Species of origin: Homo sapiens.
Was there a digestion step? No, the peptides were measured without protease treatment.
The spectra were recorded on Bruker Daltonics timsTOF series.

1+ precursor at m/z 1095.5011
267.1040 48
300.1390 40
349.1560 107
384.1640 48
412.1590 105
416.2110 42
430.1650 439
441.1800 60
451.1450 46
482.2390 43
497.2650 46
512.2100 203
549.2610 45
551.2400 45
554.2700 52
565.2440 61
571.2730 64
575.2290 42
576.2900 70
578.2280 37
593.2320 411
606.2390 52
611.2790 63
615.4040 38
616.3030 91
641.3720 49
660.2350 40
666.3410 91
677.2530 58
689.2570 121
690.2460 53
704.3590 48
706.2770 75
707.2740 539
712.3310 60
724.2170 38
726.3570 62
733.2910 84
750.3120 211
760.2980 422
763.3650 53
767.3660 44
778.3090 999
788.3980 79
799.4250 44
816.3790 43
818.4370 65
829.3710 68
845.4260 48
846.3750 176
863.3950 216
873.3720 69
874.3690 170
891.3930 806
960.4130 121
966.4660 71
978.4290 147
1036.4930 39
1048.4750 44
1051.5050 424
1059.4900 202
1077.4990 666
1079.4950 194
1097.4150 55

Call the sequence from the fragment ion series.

For the precursor at m/z 1095.5011 in charge state 1+, the neutral mass is 1094.494 Da.

Beginning at a proton (1.007), read the b ions from the N-terminus:
b2 267.1040: +266.0967 = possibly E + H (order not shown)
b3 430.1650: +163.0610 = Y
b4 593.2320: +163.0670 = Y
b5 707.2740: +114.0420 = N
b6 778.3090: +71.0350 = A
b7 891.3930: +113.0840 = L/I
b8 978.4290: +87.0360 = S
Last b ion to MH+ minus water: 99.06 = V

That gives <gap 266.0967>YYNALSV; these steps do not settle the rest. Each L may be isoleucine.

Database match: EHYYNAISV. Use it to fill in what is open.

266.0967 Da is EH, whose residues add up to 266.102.
Peptide mass: 1094.503 Da (calculated).

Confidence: 0.99
Annotated peaks: [(267.1040, "b2"), (430.1650, "b3"), (441.1800, "YYN internal"), (512.2100, "YYNA internal"), (565.2440, "a4"), (578.2280, "HYYN internal"), (593.2320, "b4"), (666.3410, "y6"), (689.2570, "b5-H2O"), (690.2460, "b5-NH3"), (707.2740, "b5"), (750.3120, "a6"), (760.2980, "b6-H2O"), (778.3090, "b6"), (863.3950, "a7"), (874.3690, "b7-NH3"), (891.3930, "b7"), (960.4130, "b8-H2O"), (966.4660, "y8"), (978.4290, "b8"), (1077.4990, "p-H2O")]